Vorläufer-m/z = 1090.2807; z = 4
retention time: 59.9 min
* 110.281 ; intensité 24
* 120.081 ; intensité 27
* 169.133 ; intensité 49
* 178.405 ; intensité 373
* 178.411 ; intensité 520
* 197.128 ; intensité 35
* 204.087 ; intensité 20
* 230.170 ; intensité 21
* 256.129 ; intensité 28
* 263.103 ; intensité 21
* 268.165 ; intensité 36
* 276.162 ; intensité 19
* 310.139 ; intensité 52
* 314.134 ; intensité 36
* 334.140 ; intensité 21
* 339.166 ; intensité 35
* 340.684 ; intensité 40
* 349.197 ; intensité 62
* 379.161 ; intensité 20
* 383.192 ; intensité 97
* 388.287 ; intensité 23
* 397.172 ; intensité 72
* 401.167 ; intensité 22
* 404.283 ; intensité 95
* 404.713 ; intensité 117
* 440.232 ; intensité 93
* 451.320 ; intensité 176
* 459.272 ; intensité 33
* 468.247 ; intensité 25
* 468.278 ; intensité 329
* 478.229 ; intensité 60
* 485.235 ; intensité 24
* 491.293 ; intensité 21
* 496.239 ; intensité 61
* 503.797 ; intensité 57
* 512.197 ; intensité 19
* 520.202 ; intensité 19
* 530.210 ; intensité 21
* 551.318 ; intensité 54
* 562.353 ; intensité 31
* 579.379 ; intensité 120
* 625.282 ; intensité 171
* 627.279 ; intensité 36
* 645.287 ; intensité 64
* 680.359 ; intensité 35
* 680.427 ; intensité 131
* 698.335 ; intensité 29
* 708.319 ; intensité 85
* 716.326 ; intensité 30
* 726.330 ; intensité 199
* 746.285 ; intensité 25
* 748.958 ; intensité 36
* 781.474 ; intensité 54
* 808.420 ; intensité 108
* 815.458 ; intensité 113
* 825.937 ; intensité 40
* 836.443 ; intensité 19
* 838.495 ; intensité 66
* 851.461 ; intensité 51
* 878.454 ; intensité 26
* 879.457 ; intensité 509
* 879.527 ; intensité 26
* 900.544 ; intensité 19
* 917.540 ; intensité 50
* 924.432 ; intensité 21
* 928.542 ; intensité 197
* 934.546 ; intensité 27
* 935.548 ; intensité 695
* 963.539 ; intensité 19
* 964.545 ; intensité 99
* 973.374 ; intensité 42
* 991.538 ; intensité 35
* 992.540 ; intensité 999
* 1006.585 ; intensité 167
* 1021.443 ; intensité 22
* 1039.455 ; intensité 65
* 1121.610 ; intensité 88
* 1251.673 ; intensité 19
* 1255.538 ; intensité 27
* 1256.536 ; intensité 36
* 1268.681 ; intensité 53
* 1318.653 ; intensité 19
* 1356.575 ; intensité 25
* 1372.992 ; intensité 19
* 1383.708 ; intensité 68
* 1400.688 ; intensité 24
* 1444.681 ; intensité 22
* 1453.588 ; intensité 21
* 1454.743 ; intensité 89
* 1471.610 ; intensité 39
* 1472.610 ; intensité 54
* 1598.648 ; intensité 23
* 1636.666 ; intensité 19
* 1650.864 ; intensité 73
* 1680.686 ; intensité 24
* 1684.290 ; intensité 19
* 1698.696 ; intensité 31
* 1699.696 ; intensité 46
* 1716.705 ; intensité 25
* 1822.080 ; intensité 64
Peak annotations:
451.320	y1 +K(+304.21)
579.379	y2 +Q
680.427	y3 +T
781.474	y4 +T
838.495	y5 +G
935.548	y6 +P
468.278	y6^2
1006.585	y7 +A
503.797	y7^2
1121.610	y8 +D
1268.681	y9 +F
1383.708	y10 +D
1454.743	y11 +A
1650.864	y13 +PV
825.937	y13^2
404.283	b1 +(+304.21)-V
551.318	b2 +M(+15.99)
680.359	b3 +E
808.420	b4 +Q
879.457	b5 +A
992.540	b6 +I
562.353	y2-NH3
917.540	y6-H2O
459.272	y6-H2O^2
815.458	b5-CH4SO
928.542	b6-CH4SO
851.461	a5
964.545	a6
169.133	int(PV-CO)
197.128	int(PV)
256.129	int(PGT)
263.103	int(DF)
268.165	int(PVA)
310.139	int(PPD)
314.134	int(PTD)
334.140	int(ADF)
383.192	int(PVAD)
397.172	int(PPDS)
401.167	int(PTDS)
485.235	int(PGTTQ)
496.239	int(PPDSV)
530.210	int(PTDSE)
625.282	int(PPDSVE)
645.287	int(PVADFD)
120.081	F immonium
Peptide matches:
1) (+304.21)-VM(+15.99)EQAIPPDSVETPTDSETDGSTPVADFDAPGTTQK(+304.21) (0.99)
PTMs: a TMTpro tag on the N-terminus, oxidation on M2 and a TMTpro tag on K36
Theoretical neutral mass: 4357.0928 Da
Mass error: +0.2 ppm
Share of listed intensity explained: 66%
Peptide ends: one end was not made by the enzyme

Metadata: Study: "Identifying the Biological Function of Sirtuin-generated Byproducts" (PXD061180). Organism(s): Homo sapiens. Protein cleavage by trypsin. Note that the data were acquired on Orbitrap Fusion Lumos with HCD fragmentation.